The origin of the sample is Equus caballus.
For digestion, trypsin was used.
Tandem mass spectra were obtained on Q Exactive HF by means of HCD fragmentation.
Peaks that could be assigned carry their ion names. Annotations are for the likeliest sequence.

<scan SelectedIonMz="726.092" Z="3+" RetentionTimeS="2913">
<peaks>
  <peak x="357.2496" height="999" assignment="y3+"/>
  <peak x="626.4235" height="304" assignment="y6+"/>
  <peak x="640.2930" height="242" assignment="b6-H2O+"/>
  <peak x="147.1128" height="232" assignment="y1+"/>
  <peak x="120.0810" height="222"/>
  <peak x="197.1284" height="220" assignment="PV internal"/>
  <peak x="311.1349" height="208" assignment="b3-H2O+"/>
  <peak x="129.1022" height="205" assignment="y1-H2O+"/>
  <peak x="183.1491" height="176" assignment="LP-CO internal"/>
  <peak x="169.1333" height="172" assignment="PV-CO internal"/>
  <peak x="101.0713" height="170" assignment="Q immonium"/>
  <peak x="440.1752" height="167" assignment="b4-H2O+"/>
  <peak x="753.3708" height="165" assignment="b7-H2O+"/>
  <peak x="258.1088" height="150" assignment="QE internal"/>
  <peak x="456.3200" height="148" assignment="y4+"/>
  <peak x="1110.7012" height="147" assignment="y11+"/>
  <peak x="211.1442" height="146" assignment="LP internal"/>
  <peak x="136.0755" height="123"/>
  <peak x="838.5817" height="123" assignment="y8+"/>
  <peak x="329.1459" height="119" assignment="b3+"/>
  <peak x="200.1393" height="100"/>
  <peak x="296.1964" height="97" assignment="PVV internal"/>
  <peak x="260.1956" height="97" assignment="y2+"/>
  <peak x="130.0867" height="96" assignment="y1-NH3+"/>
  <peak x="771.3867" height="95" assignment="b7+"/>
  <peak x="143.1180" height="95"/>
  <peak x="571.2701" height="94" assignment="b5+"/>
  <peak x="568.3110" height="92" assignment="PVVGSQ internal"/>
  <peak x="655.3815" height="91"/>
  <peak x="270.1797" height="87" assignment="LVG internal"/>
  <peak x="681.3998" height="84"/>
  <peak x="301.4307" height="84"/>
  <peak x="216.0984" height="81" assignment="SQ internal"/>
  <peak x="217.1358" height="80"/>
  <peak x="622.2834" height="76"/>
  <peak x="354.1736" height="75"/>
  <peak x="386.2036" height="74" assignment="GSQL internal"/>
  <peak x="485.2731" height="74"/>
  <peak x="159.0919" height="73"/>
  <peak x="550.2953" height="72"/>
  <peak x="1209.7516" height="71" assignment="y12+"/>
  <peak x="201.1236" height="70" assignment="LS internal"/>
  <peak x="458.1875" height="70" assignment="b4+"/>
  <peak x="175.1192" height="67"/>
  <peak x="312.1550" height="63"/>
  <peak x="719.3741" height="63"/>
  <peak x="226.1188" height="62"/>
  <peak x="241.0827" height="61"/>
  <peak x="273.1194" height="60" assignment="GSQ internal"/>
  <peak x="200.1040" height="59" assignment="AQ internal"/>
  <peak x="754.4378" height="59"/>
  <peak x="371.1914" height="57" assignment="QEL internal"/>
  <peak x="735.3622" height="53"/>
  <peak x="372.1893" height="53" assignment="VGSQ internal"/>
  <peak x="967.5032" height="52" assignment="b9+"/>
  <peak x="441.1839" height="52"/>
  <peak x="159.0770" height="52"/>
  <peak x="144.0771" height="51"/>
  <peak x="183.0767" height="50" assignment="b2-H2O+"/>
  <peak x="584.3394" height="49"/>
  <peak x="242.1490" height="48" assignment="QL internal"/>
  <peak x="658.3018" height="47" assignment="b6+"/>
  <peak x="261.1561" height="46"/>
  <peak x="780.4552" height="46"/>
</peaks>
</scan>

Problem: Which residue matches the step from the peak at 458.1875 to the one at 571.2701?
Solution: That is a gap of 113.0826, so it matches leucine or isoleucine (L/I) (residue mass 113.0841).

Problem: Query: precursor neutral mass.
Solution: Using (m/z − 1.00728) × 3, the mass is 2175.254 Da.

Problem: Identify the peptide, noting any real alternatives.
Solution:
#1 EAQELSLPVVGSQLVGLVPLK - 99%

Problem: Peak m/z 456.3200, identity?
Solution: Peak m/z 456.3200 -> y4+: the last 4 residues (VPLK), charge 1+.